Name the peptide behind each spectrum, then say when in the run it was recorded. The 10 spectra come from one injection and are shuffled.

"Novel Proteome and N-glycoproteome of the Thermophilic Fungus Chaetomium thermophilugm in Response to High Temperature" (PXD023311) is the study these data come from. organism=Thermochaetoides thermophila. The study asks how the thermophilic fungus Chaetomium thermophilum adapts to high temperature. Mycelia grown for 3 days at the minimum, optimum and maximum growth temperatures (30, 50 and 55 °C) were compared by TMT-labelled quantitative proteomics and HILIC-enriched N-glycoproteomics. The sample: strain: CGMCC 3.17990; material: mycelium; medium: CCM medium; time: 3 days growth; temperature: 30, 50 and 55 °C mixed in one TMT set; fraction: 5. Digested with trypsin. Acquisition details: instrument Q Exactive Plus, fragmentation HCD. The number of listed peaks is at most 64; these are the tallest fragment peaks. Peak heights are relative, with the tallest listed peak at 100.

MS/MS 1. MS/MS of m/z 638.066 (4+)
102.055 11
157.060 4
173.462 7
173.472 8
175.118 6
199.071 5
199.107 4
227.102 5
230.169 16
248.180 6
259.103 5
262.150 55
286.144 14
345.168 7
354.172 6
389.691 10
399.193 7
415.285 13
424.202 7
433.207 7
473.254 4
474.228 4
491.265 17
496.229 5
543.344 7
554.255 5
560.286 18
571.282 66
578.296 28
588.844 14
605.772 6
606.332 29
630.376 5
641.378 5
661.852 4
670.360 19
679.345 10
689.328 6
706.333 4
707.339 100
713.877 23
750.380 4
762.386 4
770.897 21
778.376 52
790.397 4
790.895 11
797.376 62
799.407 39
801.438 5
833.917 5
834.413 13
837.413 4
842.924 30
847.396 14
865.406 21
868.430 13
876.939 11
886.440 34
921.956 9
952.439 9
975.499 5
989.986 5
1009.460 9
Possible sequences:
- [+229.1629]-SSSSEASSGNSQGK[+229.1629]PEPPDSR 0.99
Peak annotations:
  707.34 b5
  571.28 y5
  797.38 y7
  262.15 y2
  778.38 b6
  799.41 y13 2+
  886.44 y15 2+
  842.92 y14 2+
  606.33 y9 2+
  578.30 b4
  713.88 y11 2+
  770.90 y12 2+
  865.41 b7
  670.36 y10 2+
  560.29 b4-H2O
  491.27 b3
  230.17 cleaved tag
  286.14 y5 2+
  847.40 b7-H2O
  834.41 y14-NH3 2+
  868.43 b14-NH3 2+
  415.29 internal-GK[+229.1629]
  102.06 imm(E)
  876.94 b14 2+
  790.90 y13-NH3 2+
  679.35 a5
  1009.46 b9
  921.96 y16 2+
  952.44 b8
  543.34 internal-QGK[+229.1629]
  399.19 y7 2+
  175.12 y1
  689.33 b5-H2O
  227.10 internal-PE
  259.10 internal-SGN
  989.99 b16 2+
  833.92 y14-H2O 2+
  641.38 internal-GK[+229.1629]PE
  630.38 internal-SQGK[+229.1629]
  554.26 y5-NH3
  474.23 y4
  199.11 internal-PE-CO
  750.38 a6
  661.85 y10-NH3 2+
  837.41 a7
  473.25 b3-H2O
  790.40 y13-H2O 2+
  762.39 y12-NH3 2+
RT (min): 8.2

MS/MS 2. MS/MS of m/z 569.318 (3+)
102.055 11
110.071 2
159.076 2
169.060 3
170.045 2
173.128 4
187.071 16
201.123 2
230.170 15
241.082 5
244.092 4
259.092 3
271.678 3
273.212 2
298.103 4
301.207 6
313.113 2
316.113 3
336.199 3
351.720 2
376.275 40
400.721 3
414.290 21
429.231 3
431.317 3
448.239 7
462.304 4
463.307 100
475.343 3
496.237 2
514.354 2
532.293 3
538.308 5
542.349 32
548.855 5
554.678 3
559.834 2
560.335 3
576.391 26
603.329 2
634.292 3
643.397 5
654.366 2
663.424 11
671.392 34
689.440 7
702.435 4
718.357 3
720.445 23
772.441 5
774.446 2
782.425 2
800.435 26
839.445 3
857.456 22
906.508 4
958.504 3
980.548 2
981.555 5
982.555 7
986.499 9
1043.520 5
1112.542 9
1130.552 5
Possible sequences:
- [+229.1629]-ALQEEGEGSLSK[+229.1629] 0.99
Peak annotations:
  463.31 y2
  376.28 y1
  671.39 b4
  542.35 b3
  576.39 y3
  800.44 b5
  720.45 y5
  857.46 b6
  414.29 b2
  187.07 internal-EG
  230.17 cleaved tag
  663.42 y4
  102.06 imm(E)
  1112.54 b9-H2O
  986.50 b7
  301.21 b1
  1043.52 b8
  241.08 internal-EE-H2O
  643.40 a4
  1130.55 b9
  772.44 a5
  702.44 y5-H2O
  173.13 internal-SL-CO
  906.51 y7
  298.10 internal-EEG-H2O
  244.09 internal-GEG
  958.50 a7
  169.06 internal-EG-H2O
  316.11 internal-EEG
  839.45 b6-H2O
  259.09 internal-EE
  201.12 internal-SL
  159.08 internal-EG-CO
  351.72 y5-H2O 2+
  782.43 b5-H2O
  514.35 a3
  654.37 b4-NH3
  273.21 a1
RT (min): 16.1

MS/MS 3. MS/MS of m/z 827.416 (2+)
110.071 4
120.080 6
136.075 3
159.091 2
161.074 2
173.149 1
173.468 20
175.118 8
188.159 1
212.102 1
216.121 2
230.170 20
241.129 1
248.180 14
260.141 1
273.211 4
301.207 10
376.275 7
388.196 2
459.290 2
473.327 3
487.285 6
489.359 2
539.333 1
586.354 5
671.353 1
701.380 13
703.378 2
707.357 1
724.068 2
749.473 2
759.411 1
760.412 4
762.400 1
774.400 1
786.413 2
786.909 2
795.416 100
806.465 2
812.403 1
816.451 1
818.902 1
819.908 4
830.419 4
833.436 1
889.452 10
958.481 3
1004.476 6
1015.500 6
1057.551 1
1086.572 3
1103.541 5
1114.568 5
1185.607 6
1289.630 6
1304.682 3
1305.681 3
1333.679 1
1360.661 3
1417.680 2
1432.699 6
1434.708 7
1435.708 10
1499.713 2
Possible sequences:
- [+229.1629]-AWVDEQGVAFM[+15.9949]R 0.99
Peak annotations:
  795.42 parent-CH4SO 2+
  230.17 cleaved tag
  701.38 b4
  889.45 y8-CH4SO
  301.21 b1
  175.12 y1
  1289.63 y11-CH4SO
  1004.48 y9-CH4SO
  487.29 b2
  1185.61 b9
  120.08 imm(F)
  1015.50 b7
  1103.54 y10-CH4SO
  586.35 b3
  1114.57 b8
  273.21 a1
  760.41 y7-CH4SO
  830.42 b5
  1086.57 a8
  958.48 b6
  159.09 imm(W)
  459.29 a2
  818.90 parent-NH3 2+
RT (min): 23.5

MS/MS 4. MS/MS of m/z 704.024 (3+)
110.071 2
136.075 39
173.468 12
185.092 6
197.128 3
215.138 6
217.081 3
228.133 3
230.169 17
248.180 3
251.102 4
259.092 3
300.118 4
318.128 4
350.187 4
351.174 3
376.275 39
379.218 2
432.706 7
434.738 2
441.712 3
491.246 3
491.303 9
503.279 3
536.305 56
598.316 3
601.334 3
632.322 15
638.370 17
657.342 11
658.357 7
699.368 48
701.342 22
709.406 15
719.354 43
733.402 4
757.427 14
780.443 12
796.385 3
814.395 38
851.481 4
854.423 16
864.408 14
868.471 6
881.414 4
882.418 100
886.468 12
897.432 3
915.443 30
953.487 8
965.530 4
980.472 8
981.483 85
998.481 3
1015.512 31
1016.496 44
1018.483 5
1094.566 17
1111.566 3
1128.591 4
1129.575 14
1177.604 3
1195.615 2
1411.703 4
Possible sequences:
- [+229.1629]-SWESYVITTDYC[+57.0215]K[+229.1629] 0.99
Peak annotations:
  882.42 b5
  981.48 b6
  536.31 y2
  699.37 y3
  1016.50 y6
  719.35 b4
  136.08 imm(Y)
  376.28 y1
  814.40 y4
  915.44 y5
  701.34 b4-H2O
  230.17 cleaved tag
  1094.57 b7
  854.42 a5
  632.32 b3
  1129.58 y7
  864.41 b5-H2O
  953.49 a6
  215.14 internal-IT
  300.12 internal-TTD-H2O
  350.19 y3 2+
  318.13 internal-TTD
  251.10 internal-SY
  998.48 y6-H2O
  503.28 b2
  197.13 internal-IT-H2O
  1177.60 b8-H2O
  796.39 y4-H2O
  1111.57 y7-H2O
  897.43 y12 2+
  217.08 internal-ES
  1195.62 b8
RT (min): 29.0

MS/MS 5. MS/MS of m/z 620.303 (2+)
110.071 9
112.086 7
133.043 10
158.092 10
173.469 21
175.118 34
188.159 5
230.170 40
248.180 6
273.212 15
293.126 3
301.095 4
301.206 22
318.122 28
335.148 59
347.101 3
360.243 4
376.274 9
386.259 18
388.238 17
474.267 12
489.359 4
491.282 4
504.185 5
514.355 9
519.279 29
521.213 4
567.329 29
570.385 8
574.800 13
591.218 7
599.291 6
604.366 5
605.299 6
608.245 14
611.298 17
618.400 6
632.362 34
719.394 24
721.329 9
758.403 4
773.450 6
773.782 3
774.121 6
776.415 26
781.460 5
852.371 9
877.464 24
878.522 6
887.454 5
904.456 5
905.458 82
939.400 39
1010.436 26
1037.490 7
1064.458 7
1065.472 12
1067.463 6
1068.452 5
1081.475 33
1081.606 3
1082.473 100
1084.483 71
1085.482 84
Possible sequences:
- [+229.1629]-ASMLSGEC[+57.0215]R 0.99
Peak annotations:
  905.46 b7
  335.15 y2
  230.17 cleaved tag
  939.40 y8
  175.12 y1
  632.36 b4
  519.28 b3
  318.12 y2-NH3
  776.42 b6
  719.39 b5
  877.46 a7
  301.21 b1
  388.24 b2
  611.30 parent-H2O 2+
  273.21 a1
  608.25 y5
  158.09 y1-NH3
  133.04 imm(C(cam))
  852.37 y7
  721.33 y6
  591.22 y5-NH3
  112.09 imm(R-NH3)
  887.45 b7-H2O
  604.37 a4
  504.19 y4-NH3
  758.40 b6-H2O
  491.28 a3
  521.21 y4
  360.24 a2
  347.10 internal-GEC[+57.0215]
RT (min): 13.8

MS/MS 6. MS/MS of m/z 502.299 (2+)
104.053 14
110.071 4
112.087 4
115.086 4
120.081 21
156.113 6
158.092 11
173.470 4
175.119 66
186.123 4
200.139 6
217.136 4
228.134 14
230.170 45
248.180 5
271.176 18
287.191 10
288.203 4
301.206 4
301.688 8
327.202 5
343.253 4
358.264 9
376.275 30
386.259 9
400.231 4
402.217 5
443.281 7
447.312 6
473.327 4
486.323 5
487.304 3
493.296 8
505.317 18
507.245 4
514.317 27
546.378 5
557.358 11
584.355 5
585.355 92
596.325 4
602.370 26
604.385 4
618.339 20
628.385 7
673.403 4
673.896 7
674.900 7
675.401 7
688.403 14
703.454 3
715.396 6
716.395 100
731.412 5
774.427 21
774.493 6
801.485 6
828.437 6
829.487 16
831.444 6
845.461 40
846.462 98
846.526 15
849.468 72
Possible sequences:
- [+229.1629]-GVGAAMIR 0.99
Peak annotations:
  716.40 b6
  585.36 b5
  175.12 y1
  230.17 cleaved tag
  514.32 b4
  618.34 y6
  271.18 y2-NH3
  829.49 b7
  104.05 imm(M)
  228.13 internal-VGA
  688.40 a6
  158.09 y1-NH3
  557.36 a5
  287.19 b1
  386.26 b2
  358.26 a2
  493.30 parent-H2O 2+
  443.28 b3
  801.49 a7
  402.22 y3-NH3
  486.32 a4
  112.09 imm(R-NH3)
  288.20 y2
RT (min): 15.2

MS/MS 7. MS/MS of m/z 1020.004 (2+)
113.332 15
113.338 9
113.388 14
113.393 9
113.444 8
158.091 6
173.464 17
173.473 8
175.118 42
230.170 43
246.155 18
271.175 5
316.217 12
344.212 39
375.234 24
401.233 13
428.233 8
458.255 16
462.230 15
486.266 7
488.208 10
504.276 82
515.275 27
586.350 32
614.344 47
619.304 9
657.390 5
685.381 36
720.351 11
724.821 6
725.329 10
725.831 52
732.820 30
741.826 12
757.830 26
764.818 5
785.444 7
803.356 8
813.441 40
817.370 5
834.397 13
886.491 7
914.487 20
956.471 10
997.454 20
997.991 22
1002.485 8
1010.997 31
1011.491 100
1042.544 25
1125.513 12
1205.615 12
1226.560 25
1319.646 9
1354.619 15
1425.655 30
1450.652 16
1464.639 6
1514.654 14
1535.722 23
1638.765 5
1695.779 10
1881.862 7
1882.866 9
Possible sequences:
- [+229.1629]-NGGGVAQTQYNTDESIR 0.99
Peak annotations:
  1011.49 parent-NH3 2+
  504.28 y4
  614.34 b5
  230.17 cleaved tag
  175.12 y1
  813.44 b7
  344.21 b1
  685.38 b6
  586.35 a5
  1011.00 parent-H2O 2+
  1425.66 y12
  515.28 b4
  1226.56 y10
  1042.54 b9
  375.23 y3
  1535.72 b13
  997.45 y8
  914.49 b8
  458.26 b3
  1354.62 y11
  401.23 b2
  834.40 y7
  1205.62 b10
  316.22 a1
  1125.51 y9
  720.35 y6
  1695.78 y16
  1319.65 b11
  619.30 y5
  886.49 a8
  486.27 y4-H2O
  785.44 a7
  158.09 y1-NH3
  1638.77 y15
  271.18 y2-NH3
  657.39 a6
  817.37 y7-NH3
RT (min): 12.9

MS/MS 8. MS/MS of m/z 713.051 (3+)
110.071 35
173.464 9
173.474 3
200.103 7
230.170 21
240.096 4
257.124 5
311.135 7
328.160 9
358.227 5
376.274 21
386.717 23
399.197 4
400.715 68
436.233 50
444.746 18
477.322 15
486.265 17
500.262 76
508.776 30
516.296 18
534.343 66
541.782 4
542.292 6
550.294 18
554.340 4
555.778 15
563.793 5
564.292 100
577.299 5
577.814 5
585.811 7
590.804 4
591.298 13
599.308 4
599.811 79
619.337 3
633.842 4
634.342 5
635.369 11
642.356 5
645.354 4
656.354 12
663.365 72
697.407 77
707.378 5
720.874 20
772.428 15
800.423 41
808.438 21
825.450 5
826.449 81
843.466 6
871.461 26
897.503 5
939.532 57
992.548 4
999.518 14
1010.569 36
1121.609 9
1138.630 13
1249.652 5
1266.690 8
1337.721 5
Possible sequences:
- [+229.1629]-QGTFHAQQAIEYGTK[+229.1629] 0.99
Peak annotations:
  564.29 b8 2+
  826.45 y5
  599.81 b9 2+
  697.41 y4
  500.26 b7 2+
  663.37 b4
  400.72 b5 2+
  534.34 y3
  939.53 y6
  436.23 b6 2+
  800.42 b5
  1010.57 y7
  110.07 imm(H)
  871.46 b6
  230.17 cleaved tag
  376.27 y1
  808.44 y5-H2O
  720.87 b11 2+
  516.30 b3
  772.43 a5
  477.32 y2
  555.78 b8-NH3 2+
  999.52 b7
  1138.63 y8
  591.30 b9-NH3 2+
  656.35 b10 2+
  635.37 a4
  328.16 internal-AQQ
  1121.61 y8-NH3
  1266.69 y9
  200.10 internal-AQ
  843.47 a6
  257.12 internal-QQ
  707.38 parent-NH3 3+
  358.23 b1
  634.34 y9 2+ iso1
  1337.72 y10
  1249.65 y9-NH3
  399.20 internal-AQQA
  645.35 b4-H2O
  590.80 b9-H2O 2+
  633.84 y9 2+
RT (min): 16.3

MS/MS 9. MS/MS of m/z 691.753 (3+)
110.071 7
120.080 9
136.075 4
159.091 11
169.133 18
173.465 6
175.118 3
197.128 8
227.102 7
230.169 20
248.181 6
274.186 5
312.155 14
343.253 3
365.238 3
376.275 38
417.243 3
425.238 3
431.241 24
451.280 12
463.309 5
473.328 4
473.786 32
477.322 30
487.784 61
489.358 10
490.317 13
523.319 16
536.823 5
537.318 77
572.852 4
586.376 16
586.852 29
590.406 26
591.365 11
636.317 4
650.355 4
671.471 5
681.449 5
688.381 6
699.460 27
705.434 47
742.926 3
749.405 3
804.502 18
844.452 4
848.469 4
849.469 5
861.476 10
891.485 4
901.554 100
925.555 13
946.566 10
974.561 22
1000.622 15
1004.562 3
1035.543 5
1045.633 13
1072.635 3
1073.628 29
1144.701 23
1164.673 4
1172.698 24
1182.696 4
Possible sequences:
- [+229.1629]-RDVFNLVVPVDLTK[+229.1629] 0.99
Peak annotations:
  901.55 y6
  537.32 b7 2+
  487.78 b6 2+
  705.43 y4
  376.28 y1
  477.32 y2
  1073.63 b7
  586.85 b8 2+
  590.41 y3
  431.24 b5 2+
  1172.70 b8
  1144.70 a8
  974.56 b6
  230.17 cleaved tag
  169.13 internal-VP-CO
  804.50 y5
  1000.62 y7
  312.16 internal-PVD
  1045.63 a7
  451.28 y6 2+
  861.48 b5
  946.57 a6
  120.08 imm(F)
  197.13 internal-VP
  844.45 b5-NH3
  425.24 internal-PVDL
RT (min): 31.4

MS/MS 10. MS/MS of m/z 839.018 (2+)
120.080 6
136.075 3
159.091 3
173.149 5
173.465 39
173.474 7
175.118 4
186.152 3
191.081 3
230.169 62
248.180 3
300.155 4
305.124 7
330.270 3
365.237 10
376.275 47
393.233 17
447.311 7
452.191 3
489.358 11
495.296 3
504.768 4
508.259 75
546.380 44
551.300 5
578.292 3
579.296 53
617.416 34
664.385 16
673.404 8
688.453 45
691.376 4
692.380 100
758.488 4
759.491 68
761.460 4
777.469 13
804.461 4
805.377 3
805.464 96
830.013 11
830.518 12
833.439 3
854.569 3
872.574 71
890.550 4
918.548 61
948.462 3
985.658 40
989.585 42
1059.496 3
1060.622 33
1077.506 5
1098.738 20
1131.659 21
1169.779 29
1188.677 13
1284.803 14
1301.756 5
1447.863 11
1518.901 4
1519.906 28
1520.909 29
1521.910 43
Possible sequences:
- [+229.1629]-YDALIIAAAGLK[+229.1629] 0.99
Peak annotations:
  692.38 b4
  805.46 b5
  508.26 b2
  872.57 y7
  759.49 y6
  230.17 cleaved tag
  918.55 b6
  579.30 b3
  376.28 y1
  688.45 y5
  546.38 y3
  989.59 b7
  985.66 y8
  617.42 y4
  1060.62 b8
  1169.78 y10
  1131.66 b9
  1098.74 y9
  393.23 b1
  664.39 a4
  1284.80 y11
  1188.68 b10
  777.47 a5
  830.52 parent-H2O 2+ iso1
  830.01 parent-H2O 2+
  489.36 y2
  365.24 a1
  1301.76 b11
  551.30 a3
  890.55 a6
  300.16 internal-DAL
  136.08 imm(Y)
RT (min): 33.9